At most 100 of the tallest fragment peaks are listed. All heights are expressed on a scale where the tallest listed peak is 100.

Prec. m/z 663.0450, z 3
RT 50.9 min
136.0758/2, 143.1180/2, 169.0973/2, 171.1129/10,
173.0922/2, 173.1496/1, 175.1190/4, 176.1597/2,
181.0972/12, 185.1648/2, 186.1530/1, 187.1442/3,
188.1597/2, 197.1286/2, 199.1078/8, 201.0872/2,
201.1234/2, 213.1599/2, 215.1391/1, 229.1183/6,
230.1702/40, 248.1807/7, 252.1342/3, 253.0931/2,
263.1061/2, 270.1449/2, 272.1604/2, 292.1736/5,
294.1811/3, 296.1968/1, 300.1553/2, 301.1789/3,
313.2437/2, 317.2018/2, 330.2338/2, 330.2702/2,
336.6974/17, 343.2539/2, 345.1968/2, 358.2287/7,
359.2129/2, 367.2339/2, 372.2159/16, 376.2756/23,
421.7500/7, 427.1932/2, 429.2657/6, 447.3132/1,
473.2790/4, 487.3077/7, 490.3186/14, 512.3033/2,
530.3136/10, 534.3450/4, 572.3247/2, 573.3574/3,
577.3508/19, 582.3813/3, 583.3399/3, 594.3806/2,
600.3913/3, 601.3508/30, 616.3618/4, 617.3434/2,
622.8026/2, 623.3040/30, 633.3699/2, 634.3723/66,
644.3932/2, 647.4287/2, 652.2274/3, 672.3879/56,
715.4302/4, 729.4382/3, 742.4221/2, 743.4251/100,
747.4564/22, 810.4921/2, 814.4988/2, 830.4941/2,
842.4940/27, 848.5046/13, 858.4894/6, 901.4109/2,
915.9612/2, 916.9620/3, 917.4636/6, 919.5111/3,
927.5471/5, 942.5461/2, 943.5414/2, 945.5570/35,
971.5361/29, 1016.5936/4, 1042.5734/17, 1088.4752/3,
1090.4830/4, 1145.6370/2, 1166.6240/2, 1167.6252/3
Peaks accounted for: {"376.2756": "y1", "490.3186": "y2", "577.3508": "y3", "634.3723": "y4", "747.4564": "y5", "848.5046": "y6", "945.5570": "y7", "473.2790": "y7 2+", "1016.5936": "y8", "1145.6370": "y9", "358.2287": "b1", "429.2657": "b2", "530.3136": "b3", "601.3508": "b4", "672.3879": "b5", "743.4251": "b6", "842.4940": "b7", "971.5361": "b8", "1042.5734": "b9", "616.3618": "y4-H2O", "617.3434": "y4-NH3", "830.4941": "y6-H2O", "927.5471": "y7-H2O", "512.3033": "b3-H2O", "583.3399": "b4-H2O", "330.2338": "a1", "573.3574": "a4", "644.3932": "a5", "715.4302": "a6", "814.4988": "a7", "943.5414": "a8", "143.1180": "internal-AV-CO", "169.0973": "internal-AP", "171.1129": "internal-AV", "173.0922": "internal-AT", "181.0972": "internal-PT-H2O", "187.1442": "internal-TL-CO", "197.1286": "internal-TL-H2O", "199.1078": "internal-PT", "201.0872": "internal-EA", "201.1234": "internal-VE-CO", "215.1391": "internal-TL", "229.1183": "internal-VE", "252.1342": "internal-APT-H2O", "270.1449": "internal-APT", "272.1604": "internal-TLG", "300.1553": "internal-AVE", "230.1702": "intact tag"}
Call: [TMT6plex]-QATAAAVEAPTLGSNK[TMT6plex]
Estimated confidence: almost certain, 99%
Mods: a TMT 6/10/11-plex tag on the N-terminus and a TMT 6/10/11-plex tag on K16
Precursor mass error: -1.0 ppm
Share of listed intensity explained: 76%
Bond coverage: 15 of 15
Protein: Arginyl-tRNA--protein transferase 1 (Ate1, O96539)
Position in protein: 158-173
Organism: Drosophila melanogaster
Precursor neutral mass: 1986.113 Da

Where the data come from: The sample was prepared from Drosophila melanogaster. Recorded for this sample: run type: fraction series; strain: w1118; material: thorax (skeletal muscle), male; mixed conditions: age 1 week and 8 weeks; fraction: 15. Digested with trypsin. Spectra were recorded on Orbitrap Fusion using HCD fragmentation.